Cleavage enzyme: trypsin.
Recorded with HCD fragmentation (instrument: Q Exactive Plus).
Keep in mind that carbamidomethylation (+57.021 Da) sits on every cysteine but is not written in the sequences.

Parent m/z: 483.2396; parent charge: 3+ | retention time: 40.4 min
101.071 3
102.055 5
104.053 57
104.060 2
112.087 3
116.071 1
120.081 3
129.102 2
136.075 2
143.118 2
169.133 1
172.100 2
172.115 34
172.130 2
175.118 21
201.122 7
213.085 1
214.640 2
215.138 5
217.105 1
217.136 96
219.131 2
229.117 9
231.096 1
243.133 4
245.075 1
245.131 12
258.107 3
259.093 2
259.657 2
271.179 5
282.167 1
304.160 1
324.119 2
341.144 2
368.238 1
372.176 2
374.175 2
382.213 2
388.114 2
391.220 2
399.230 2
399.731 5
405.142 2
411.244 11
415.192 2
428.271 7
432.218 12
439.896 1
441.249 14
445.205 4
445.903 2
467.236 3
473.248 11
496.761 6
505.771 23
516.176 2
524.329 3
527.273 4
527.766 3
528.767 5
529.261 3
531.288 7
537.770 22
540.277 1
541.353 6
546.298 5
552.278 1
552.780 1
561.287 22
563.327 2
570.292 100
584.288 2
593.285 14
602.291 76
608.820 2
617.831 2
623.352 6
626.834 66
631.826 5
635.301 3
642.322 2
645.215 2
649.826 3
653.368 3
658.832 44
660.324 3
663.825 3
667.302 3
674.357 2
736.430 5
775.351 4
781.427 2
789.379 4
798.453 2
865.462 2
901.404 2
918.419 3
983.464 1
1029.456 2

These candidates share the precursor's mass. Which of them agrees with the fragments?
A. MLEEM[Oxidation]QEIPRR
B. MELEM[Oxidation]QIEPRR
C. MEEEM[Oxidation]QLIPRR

Answer: A, MLEEM[Oxidation]QEIPRR. Matching b and y ions: 13 for A, 9 for B and 6 for C.

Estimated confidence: confident
Interpreted peaks:
- y9-CH4SO^2, 570.292
- a2, 217.136
- y9^2, 602.291
- y10-CH4SO^2, 626.834
- imm. M, 104.053
- y10^2, 658.832
- y8-CH4SO^2, 505.771
- y8^2, 537.770
- y1, 175.118
- y9-H2O^2, 593.285
- y7-CH4SO^2, 441.249
- b2, 245.131
- y3-NH3, 411.244
- y7^2, 473.248
- y3, 428.271
- y4, 541.353
- imm. E, 102.055
- y4^2, 271.179
- y6^2, 399.731
- int. LE-CO, 215.138
- y8-H2O^2, 528.767
- int. LE, 243.133
- imm. R-NH3, 112.087
- y8-NH3^2, 529.261
- y5-NH3, 653.368
- y4-NH3, 524.329
- y10-H2O^2, 649.826
- int. QE, 258.107
- imm. Q, 101.071
- y6-NH3^2, 391.220
- y6-NH3, 781.427
- y6, 798.453
- b3, 374.175
- int. EE, 259.093
- int. EM[Oxidation]Q, 405.142
- y3^2, 214.640
- int. LEE, 372.176
- int. EE-CO, 231.096
Likely co-fragmented peptide: IREFQDEVQER, charge 3, m/z 483.58; its peaks: y2 304.160, b3 399.230, y3 432.218, y4 531.288, b4 546.298, y5 660.324, b5 674.357, y6 775.351